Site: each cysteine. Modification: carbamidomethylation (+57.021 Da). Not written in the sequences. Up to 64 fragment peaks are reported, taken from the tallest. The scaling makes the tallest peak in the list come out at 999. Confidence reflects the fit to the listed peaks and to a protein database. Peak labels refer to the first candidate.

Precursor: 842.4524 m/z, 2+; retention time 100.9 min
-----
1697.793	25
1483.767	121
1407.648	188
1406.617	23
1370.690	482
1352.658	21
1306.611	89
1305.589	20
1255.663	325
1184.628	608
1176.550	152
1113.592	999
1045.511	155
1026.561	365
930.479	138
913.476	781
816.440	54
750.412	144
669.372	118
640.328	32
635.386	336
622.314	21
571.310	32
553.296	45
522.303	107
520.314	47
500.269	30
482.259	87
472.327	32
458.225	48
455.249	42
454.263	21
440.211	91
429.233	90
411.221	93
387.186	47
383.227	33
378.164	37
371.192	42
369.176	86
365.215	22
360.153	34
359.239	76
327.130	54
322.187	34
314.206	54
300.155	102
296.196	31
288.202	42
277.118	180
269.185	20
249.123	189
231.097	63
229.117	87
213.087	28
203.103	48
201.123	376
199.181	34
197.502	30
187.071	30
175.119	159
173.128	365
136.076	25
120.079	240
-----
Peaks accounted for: 175.119 -> y1 | 288.202 -> y2 | 359.239 -> y3 | 472.327 -> y4 | 635.386 -> y5 | 750.412 -> y6 | 913.476 -> y7 | 1026.561 -> y8 | 1113.592 -> y9 | 1184.628 -> y10 | 1255.663 -> y11 | 1370.690 -> y12 | 1483.767 -> y13 | 201.123 -> b2 | 314.206 -> b3 | 429.233 -> b4 | 500.269 -> b5 | 571.310 -> b6 | 296.196 -> b3-H2O | 411.221 -> b4-H2O | 482.259 -> b5-H2O | 553.296 -> b6-H2O | 640.328 -> b7-H2O | 173.128 -> a2 | 187.071 -> DA internal | 229.117 -> LD internal | 300.155 -> LDA internal | 371.192 -> LDAA internal | 136.076 -> immonium Y
Call: SLLDAASIYDYLALR, probability 99%
Modified residues: none; Calculated mass: 1682.8879 Da; Mass error: +1.4 ppm; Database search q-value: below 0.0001; Source protein: pH-response regulator protein palC (SMACR_04594, A0A8S8ZZ08); Residues: 174-188; Organism: Sordaria macrospora; Order taken from the database: S1-L2

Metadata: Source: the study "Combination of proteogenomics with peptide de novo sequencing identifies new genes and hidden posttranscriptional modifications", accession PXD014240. The sample under study is from Sordaria macrospora. Conditions of this sample: strain: R19027 (wild type); genotype: wild type; genome: PRJNA391581; material: mycelium; time: 7 days; medium: BMM liquid medium; method: trypsin digestion, pH 8. The digestion used trypsin.